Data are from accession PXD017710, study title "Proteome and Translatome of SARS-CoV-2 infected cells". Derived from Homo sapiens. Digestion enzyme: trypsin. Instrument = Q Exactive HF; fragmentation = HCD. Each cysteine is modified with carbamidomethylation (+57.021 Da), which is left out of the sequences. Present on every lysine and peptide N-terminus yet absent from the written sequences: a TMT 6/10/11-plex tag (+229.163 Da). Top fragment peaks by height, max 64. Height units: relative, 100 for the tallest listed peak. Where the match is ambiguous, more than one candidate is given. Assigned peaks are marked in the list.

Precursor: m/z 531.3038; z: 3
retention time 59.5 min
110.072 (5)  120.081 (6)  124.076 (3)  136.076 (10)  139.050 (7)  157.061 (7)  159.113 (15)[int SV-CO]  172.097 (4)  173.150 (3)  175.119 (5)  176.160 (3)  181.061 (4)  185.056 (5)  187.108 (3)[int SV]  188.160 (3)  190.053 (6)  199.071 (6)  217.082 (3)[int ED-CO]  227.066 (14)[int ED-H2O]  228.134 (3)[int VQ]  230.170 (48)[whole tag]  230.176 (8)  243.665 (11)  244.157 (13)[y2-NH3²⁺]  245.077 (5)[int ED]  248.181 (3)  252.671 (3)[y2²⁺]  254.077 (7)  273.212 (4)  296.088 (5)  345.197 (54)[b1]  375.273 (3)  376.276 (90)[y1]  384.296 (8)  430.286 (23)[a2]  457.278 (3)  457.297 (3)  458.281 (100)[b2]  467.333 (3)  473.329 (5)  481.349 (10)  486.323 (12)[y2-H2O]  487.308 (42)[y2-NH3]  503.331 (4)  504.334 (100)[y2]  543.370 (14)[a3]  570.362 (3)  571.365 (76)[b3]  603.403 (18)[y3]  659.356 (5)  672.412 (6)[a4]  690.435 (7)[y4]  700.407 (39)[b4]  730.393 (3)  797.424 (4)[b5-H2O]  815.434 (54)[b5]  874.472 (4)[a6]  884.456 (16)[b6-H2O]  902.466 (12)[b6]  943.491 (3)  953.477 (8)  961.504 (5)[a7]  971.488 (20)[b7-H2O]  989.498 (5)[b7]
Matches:
- DLIEDSSVQK	0.99
Modifications: only the fixed ones | Formula: C63[13C]8H120N14[15N]2O24 | Calculated mass: 1590.8870 Da | Matched intensity: 82% | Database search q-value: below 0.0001 | Order taken from the database: none